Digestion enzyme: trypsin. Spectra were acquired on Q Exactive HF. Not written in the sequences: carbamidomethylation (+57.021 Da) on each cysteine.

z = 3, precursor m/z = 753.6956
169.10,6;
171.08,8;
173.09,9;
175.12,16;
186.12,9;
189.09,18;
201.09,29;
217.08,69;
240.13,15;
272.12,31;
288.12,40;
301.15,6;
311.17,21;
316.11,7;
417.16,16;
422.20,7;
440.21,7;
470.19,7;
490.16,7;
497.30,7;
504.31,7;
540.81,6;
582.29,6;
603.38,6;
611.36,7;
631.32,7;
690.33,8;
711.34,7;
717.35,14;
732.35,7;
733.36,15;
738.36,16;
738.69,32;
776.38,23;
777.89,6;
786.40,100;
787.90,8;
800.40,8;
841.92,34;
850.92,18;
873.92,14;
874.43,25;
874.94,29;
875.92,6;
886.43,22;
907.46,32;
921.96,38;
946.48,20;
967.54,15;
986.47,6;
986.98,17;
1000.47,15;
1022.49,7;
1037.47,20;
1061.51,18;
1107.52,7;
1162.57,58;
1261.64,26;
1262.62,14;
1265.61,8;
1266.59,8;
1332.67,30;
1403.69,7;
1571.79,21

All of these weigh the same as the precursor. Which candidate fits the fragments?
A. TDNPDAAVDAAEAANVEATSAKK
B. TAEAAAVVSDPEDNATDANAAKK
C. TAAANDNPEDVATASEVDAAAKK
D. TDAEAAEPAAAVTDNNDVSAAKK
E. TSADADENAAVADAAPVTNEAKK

The answer is D, TDAEAAEPAAAVTDNNDVSAAKK. Series b and y, matched ions: 3 for A, 2 for B, 1 for C, 18 for D and 3 for E.

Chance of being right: 0.99
Fragment matches:
* 169.10 = int(PA)
* 173.09 = int(AE-CO)
* 189.09 = a_2
* 201.09 = int(AE)
* 217.08 = b_2
* 240.13 = int(PAA)
* 272.12 = int(AEA)
* 288.12 = b_3
* 311.17 = int(PAAA)
* 316.11 = int(DAE)
* 417.16 = b_4
* 470.19 = b_5-H2O
* 504.31 = y_5
* 603.38 = y_6
* 631.32 = y_12++
* 777.89 = y_16-NH3++
* 786.40 = y_16++
* 841.92 = y_17-H2O++
* 850.92 = y_17++
* 886.43 = y_18++
* 921.96 = y_19++
* 946.48 = y_9
* 986.47 = y_20++
* 1061.51 = y_10
* 1162.57 = y_11
* 1261.64 = y_12
* 1332.67 = y_13
* 1403.69 = y_14
* 1571.79 = y_16